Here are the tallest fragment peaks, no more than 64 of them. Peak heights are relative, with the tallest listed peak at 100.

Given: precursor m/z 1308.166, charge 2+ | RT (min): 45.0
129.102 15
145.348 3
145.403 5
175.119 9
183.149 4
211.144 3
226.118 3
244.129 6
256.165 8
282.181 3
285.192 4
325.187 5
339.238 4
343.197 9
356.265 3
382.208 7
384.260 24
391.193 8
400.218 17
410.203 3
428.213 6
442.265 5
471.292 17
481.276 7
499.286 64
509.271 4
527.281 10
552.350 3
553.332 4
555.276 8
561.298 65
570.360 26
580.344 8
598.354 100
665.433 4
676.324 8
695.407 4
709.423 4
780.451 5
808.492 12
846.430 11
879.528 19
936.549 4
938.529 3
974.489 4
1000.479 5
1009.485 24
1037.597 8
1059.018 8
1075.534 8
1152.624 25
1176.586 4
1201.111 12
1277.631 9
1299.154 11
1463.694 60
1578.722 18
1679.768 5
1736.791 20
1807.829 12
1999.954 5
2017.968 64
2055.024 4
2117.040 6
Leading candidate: VDKGVVPLAGTDGETTTQGLDGLSER
Estimated probability: 99%
Other contenders: none
Chemical formula: C109H183N31O43; Matched intensity: 90%; From protein: Fructose-bisphosphate aldolase C (ALDOC, P09972); Location: 109-134; Neutral mass: 2614.317 Da
Labelled peaks:
598.354	b6
561.298	y5
2017.968	y20
499.286	b5
1463.694	y14
570.360	a6
1152.624	b12
1009.485	y20++
384.260	KGVV internal
1736.791	y17
879.528	b9
1578.722	y15
471.292	a5
400.218	b4
808.492	b8
1807.829	y18
1201.111	y24++
846.430	y8
1299.154	prec-H2O++
343.197	b3
1277.631	y12
175.119	y1
580.344	b6-H2O
1075.534	y10
391.193	y3
555.276	PLAGTD internal
676.324	y6
256.165	GVV internal
1059.018	y21++
1037.597	b11
481.276	b5-H2O
382.208	b4-H2O
2117.040	y21
244.129	DK internal
1679.768	y16
325.187	b3-H2O
1999.954	y20-H2O
1000.479	y20-H2O++
2055.024	b21
974.489	y9
1176.586	y11
183.149	PL-CO internal
285.192	KGV internal
936.549	b10
695.407	b7
211.144	PL internal
282.181	PLA internal

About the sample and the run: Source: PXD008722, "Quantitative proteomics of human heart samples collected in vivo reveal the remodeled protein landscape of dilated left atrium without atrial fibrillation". Sample from Homo sapiens. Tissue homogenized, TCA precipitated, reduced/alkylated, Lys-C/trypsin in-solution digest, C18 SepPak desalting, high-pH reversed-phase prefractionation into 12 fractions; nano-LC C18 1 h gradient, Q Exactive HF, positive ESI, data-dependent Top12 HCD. Experimental condition: material: right atrium biopsy; clinical group: mitral valve regurgitation; fraction: 3. Peptides were produced with trypsin as the protease. Note that fragmentation was by HCD.